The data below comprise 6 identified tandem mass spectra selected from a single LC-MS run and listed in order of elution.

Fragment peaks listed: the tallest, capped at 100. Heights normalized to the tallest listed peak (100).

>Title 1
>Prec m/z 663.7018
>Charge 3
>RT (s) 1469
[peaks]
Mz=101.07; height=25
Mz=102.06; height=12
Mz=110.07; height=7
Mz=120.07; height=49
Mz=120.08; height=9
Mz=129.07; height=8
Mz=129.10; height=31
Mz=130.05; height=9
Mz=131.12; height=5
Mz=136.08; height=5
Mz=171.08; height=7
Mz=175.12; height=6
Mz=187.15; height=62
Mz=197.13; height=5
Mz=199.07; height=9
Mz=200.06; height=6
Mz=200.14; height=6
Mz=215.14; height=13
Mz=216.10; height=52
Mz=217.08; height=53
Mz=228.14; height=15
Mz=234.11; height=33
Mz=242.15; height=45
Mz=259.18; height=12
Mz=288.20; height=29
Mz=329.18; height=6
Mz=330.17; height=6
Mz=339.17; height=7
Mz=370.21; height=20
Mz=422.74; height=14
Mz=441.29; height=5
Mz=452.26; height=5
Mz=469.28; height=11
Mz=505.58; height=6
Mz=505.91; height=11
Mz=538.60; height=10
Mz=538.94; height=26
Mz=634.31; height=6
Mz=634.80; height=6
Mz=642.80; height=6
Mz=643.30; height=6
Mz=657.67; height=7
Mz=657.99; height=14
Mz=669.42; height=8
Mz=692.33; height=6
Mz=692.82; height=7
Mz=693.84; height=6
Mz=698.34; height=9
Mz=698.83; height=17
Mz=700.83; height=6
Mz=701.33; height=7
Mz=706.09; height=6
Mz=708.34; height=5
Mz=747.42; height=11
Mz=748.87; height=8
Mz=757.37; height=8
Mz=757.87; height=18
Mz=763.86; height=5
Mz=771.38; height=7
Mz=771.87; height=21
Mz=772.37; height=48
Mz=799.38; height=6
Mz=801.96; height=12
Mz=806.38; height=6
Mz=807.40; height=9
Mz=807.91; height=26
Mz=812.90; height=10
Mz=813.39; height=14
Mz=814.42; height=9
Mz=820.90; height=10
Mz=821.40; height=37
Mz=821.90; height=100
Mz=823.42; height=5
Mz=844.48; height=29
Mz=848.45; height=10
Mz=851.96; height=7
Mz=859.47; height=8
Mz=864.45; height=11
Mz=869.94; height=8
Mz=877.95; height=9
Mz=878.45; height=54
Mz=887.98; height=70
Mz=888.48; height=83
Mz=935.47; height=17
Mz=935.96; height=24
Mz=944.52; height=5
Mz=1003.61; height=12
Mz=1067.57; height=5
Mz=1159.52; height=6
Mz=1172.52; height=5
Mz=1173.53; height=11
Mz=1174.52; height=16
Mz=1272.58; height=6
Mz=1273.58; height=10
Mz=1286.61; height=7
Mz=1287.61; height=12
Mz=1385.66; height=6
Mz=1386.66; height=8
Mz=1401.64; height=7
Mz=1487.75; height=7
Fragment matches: 888.48: y15++ isotope, 887.98: y15++, 187.15: a2, 288.20: y2, 101.07: immonium Q, 215.14: b2, 102.06: immonium E, 801.96: y13++, 848.45: y7, 120.08: immonium F, 859.47: y14++, 175.12: y1, 197.13: b2-H2O, 944.52: y16++
ID: TLGDFQRLPLTSKEDLR
Assignment confidence: highly likely, 90%
Elemental formula: C87H145N25O28 | Protein match: Phenylacetate-coenzyme A ligase (DEACI_0825, A0A8S0XCR7) | Species: Acididesulfobacillus acetoxydans | Order not shown by the fragments: F5-L10, T11-D15

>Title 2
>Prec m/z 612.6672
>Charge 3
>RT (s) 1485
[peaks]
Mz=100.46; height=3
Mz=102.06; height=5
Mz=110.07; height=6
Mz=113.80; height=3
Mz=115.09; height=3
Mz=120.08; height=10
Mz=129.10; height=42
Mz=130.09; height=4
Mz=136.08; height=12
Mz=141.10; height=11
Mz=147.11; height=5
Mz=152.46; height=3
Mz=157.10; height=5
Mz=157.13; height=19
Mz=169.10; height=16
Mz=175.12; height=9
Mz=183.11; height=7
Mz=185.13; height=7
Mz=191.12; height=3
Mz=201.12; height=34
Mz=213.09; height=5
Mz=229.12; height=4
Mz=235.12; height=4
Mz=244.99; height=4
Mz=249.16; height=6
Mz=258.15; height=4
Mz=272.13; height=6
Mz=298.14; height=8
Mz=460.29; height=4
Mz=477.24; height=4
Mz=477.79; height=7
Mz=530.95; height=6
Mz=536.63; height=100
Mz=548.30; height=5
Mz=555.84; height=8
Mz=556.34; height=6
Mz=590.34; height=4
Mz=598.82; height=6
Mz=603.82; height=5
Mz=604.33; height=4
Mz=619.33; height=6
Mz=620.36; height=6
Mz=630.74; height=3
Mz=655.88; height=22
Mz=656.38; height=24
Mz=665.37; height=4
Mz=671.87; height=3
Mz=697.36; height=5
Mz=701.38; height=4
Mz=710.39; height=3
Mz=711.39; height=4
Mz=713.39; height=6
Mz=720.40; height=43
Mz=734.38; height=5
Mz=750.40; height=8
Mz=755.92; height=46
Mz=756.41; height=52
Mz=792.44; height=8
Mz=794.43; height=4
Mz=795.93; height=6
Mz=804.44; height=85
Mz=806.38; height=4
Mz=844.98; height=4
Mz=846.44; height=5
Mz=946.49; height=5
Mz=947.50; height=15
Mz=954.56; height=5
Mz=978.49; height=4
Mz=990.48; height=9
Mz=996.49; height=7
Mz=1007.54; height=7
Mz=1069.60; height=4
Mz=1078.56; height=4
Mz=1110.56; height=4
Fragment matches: 536.63: y14+++, 804.44: y14++, 756.41: y13++ isotope, 755.92: y13++, 720.40: y12++, 201.12: a2, 656.38: y11++ isotope, 655.88: y11++, 175.12: y1, 555.84: y9++, 298.14: int PAE, 620.36: y10++, 110.07: immonium H, 272.13: int AEA, 795.93: y14-NH3++, 102.06: a1, 229.12: b2, 711.39: y12-H2O++, 844.98: y15-H2O++
ID: EVPAEAEVVSHRLMLR
Assignment confidence: highly likely, 90%
Elemental formula: C79H134N24O24S | Protein match: Proline--tRNA ligase (proS, A0A8S0WQD2) | Species: Acididesulfobacillus acetoxydans | Order not shown by the fragments: E1-V2, V8-L15

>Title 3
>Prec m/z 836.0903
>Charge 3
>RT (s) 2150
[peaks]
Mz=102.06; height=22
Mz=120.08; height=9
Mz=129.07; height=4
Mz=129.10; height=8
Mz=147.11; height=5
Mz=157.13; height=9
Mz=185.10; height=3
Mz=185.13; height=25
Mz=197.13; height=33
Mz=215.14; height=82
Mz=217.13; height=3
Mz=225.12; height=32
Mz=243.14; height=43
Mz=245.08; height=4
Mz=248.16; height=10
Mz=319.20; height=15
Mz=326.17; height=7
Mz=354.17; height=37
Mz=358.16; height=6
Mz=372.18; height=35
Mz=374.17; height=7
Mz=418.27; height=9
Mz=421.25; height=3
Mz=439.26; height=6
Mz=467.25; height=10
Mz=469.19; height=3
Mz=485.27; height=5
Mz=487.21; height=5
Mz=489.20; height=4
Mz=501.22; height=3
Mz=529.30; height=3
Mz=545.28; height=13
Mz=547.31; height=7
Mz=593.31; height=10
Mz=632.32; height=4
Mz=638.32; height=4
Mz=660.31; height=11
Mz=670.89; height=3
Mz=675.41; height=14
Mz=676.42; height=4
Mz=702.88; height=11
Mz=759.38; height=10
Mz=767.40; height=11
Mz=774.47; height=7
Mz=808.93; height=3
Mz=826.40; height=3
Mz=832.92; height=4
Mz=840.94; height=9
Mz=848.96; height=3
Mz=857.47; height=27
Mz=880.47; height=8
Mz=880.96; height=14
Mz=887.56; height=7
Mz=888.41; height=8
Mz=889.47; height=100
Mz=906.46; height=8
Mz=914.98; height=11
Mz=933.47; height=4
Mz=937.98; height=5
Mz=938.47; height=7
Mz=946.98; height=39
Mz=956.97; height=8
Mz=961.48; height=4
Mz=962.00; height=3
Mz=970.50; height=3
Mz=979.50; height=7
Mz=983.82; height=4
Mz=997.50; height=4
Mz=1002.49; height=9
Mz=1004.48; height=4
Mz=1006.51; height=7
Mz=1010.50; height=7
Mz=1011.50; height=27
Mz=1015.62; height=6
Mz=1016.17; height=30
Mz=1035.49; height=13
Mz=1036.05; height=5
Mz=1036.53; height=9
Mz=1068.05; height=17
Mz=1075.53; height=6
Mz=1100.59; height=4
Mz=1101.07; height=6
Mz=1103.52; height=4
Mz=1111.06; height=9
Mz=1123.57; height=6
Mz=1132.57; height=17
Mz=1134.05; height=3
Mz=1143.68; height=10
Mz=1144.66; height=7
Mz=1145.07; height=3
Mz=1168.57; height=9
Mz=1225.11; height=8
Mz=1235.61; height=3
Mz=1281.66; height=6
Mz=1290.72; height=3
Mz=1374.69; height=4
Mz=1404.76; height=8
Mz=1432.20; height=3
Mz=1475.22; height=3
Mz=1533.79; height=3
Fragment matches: 889.47: y16++, 215.14: a2, 243.14: b2, 946.98: y17++, 354.17: b3-H2O, 372.18: b3, 225.12: b2-H2O, 857.47: y16-CH4SO++, 1011.50: y18++, 102.06: a1, 1068.05: y19++, 1132.57: y20++, 319.20: y3, 675.41: y6, 880.96: y16-NH3++, 767.40: y14++, 702.88: y13++, 914.98: y17-CH4SO++, 467.25: b4-H2O, 1143.68: y11, 248.16: y2, 120.08: immonium F, 840.94: y15++, 418.27: y4, 1002.49: y18-H2O++, 129.10: y1-H2O, 880.47: y16-H2O++, 1404.76: y13, 774.47: y7, 547.31: y5, 979.50: y18-CH4SO++, 374.17: int PFE, 887.56: y8, 938.47: y17-NH3++, 358.16: int LED, 1015.62: y9, 147.11: y1, 937.98: y17-H2O++, 487.21: int ELED, 245.08: int ED, 129.07: int GA, 489.20: int EDPF, 1533.79: y14, 670.89: y13-CH4SO++, 1290.72: y12, 529.30: y5-H2O
ID: EIELEDPFENM[+15.9949]GAQLVKEVATK
Assignment confidence: almost certain, 99%
Elemental formula: C109H176N26O39S | Protein match: Chaperonin GroEL (groEL, A0A8S0XW11) | Species: Acididesulfobacillus acetoxydans | Order not shown by the fragments: E1-I2, G12-A13
Another precursor seems to contribute: IAIPSNGELLDAHFGRAQAFTVFEVDGNQAR, 4+, precursor 836.68. Ions: 185.13: b2, 545.28: y5, 660.31: y6, 759.38: y7, 1035.49: y9, 1235.61: y11

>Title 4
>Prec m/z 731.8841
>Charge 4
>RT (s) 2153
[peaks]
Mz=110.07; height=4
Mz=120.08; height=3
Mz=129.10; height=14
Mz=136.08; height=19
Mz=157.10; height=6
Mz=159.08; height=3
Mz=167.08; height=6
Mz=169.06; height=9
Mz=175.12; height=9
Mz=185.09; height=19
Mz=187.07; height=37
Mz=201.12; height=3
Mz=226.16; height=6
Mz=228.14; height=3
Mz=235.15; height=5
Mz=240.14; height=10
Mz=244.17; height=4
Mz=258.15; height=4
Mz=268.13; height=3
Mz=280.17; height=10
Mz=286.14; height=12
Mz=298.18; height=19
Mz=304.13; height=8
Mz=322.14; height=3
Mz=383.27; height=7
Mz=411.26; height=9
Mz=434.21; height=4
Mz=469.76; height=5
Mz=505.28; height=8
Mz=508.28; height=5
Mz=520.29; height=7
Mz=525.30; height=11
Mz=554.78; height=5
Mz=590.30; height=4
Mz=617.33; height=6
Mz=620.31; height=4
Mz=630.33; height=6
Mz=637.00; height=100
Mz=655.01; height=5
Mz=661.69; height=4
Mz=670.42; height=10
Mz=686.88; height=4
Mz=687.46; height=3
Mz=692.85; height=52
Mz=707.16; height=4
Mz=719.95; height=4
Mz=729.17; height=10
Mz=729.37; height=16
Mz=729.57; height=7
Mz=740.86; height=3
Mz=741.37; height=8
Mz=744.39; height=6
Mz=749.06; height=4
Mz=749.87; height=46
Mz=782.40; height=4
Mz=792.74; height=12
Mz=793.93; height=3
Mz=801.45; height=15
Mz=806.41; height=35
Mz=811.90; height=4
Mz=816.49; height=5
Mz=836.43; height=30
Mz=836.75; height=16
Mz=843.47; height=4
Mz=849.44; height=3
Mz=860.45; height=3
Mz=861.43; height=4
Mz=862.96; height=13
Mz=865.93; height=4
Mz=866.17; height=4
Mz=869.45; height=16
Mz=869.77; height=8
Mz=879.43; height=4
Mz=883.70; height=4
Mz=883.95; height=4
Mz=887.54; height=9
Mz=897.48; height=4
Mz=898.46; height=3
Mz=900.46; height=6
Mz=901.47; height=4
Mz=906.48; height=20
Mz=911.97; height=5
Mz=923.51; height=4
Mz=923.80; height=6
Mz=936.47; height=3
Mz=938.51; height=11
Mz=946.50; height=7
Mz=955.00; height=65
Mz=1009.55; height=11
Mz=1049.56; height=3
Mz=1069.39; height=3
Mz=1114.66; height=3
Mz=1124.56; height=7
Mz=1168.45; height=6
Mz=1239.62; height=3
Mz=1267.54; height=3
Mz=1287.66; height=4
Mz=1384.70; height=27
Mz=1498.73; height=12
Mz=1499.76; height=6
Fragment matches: 801.45: b8-H2O, 280.17: y5++, 175.12: y1, 630.33: y12++, 744.39: y14++, 110.07: immonium H, 620.31: b12++, 686.88: y13++, 843.47: y16++, 793.93: y15++, 120.08: immonium F, 1239.62: b12, 936.47: y18++
ID: APLTIGHEFSGEVVDIGSDVVGWQKGAR
Assignment confidence: highly likely, 90%
Elemental formula: C130H202N36O41 | Protein match: Alcohol dehydrogenase GroES-like domain protein (DEACI_1496, A0A8S0VWG3) | Species: Acididesulfobacillus acetoxydans | Order not shown by the fragments: A1-S10, G11-E12, G17-W23, Q24-A27
Another precursor seems to contribute: EGVPSIINPYDAHALEEAIR, 3+, precursor 732.05. Ions: 187.07: b2, 286.14: b3, 617.33: y5, 938.51: y8, 1009.55: y9, 1384.70: y12, 1498.73: y13

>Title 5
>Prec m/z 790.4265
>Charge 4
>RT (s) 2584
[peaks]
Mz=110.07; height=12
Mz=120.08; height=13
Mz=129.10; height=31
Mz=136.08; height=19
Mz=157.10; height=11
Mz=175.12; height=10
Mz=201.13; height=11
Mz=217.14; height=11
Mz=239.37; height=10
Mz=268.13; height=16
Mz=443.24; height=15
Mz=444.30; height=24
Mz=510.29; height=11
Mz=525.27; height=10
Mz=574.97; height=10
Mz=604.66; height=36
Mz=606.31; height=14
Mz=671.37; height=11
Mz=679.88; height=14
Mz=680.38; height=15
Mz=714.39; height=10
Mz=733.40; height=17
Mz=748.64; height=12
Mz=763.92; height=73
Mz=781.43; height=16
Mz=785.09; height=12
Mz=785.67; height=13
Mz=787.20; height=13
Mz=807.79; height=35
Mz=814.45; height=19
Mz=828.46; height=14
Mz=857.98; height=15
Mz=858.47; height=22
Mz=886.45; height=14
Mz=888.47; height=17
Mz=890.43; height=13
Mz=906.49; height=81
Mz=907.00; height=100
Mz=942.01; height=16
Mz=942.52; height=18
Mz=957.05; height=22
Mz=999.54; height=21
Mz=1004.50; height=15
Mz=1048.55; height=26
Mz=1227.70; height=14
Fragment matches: 907.00: y18++ isotope, 906.49: y18++, 763.92: y15++, 604.66: y18+++, 129.10: int GV-CO, 1048.55: b9, 444.30: y4, 858.47: y17++ isotope, 999.54: y20++, 136.08: immonium Y, 814.45: y16++, 942.01: y19++, 857.98: y17++, 680.38: y13++ isotope, 443.24: b4, 1227.70: y12, 606.31: b5, 679.88: y13++, 671.37: y13-NH3++, 157.10: int GV, 175.12: y1
ID: GKWAYTLLDIDAPSTPAMAEGIGKIDGVLR
Assignment confidence: highly likely, 90%
Elemental formula: C142H228N36O43S | Protein match: D-3-phosphoglycerate dehydrogenase (DEACI_0272, A0A8S0XAA9) | Species: Acididesulfobacillus acetoxydans | Order not shown by the fragments: G1-A4, T6-D9, P16-A17, A19-D26, G27-L29

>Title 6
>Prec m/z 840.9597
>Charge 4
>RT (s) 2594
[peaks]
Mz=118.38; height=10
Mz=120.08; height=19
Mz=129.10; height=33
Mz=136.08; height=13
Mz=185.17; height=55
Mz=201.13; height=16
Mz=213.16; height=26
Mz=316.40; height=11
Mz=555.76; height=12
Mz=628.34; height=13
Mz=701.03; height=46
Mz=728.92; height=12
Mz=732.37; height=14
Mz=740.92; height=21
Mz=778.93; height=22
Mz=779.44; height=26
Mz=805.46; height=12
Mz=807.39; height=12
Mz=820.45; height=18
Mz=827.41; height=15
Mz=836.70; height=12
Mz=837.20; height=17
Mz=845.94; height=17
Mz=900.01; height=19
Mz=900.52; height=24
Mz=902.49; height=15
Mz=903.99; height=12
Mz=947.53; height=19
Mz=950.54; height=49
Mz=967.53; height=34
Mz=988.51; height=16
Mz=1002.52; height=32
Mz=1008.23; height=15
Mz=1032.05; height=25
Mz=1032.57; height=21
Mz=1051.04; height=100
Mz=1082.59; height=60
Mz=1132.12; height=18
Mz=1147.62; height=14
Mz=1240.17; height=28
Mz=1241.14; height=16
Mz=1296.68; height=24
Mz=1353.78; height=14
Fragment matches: 1082.59: y19++, 185.17: a2, 950.54: y17++, 1240.17: y22++, 213.16: b2, 1032.05: y18++, 900.52: y16++ isotope, 1296.68: y23++, 778.93: y14++, 900.01: y16++, 1132.12: y20++, 902.49: y24+++, 136.08: immonium Y, 836.70: prec-NH3++++
ID: IVEDAQILDTVTYTEITQLAHEGAKVIHPR
Assignment confidence: highly likely, 90%
Elemental formula: C149H242N40O48 | Protein match: Aspartokinase (DEACI_0976, A0A8S0X0D5) | Species: Acididesulfobacillus acetoxydans | Order not shown by the fragments: I1-V2, E3-Q6, D9-T10, E15-I16, T17-R30

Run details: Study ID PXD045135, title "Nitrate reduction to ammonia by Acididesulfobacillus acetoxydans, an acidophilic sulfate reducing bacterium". Sampled organism(s): Acididesulfobacillus acetoxydans. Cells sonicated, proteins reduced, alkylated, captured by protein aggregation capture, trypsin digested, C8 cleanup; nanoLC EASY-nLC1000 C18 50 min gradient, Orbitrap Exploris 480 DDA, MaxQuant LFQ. Conditions of this sample: strain: DSM 29876; material: cells; medium: anoxic basal medium with glycerol and yeast extract; time: mid-exponential phase; treatment: sulfate as electron acceptor (20 mM sulfate). The sample was digested using trypsin. Instrument: Orbitrap Exploris 480, HCD.